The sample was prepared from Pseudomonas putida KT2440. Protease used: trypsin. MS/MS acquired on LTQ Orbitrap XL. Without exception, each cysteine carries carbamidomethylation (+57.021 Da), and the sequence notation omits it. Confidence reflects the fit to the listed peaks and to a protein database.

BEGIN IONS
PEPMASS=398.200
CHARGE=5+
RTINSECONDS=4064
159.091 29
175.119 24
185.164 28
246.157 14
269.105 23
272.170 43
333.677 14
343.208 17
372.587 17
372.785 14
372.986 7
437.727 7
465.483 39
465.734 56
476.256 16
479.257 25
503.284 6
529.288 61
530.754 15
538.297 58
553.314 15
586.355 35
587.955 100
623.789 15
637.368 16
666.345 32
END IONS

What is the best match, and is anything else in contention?
AGPYRPVGEGEHAHWAPR, near certain

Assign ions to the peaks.
159.091 is imm. W; 175.119 is y1; 272.170 is y2; 333.677 is y5^2; 343.208 is y3; 372.587 is y16^5; 372.785 is y16^5 isotope; 372.986 is y16^5 2nd isotope; 437.727 is y7^2; 529.288 is y4; 530.754 is y9^2; 587.955 is y15^3; 623.789 is y11^2; 666.345 is y5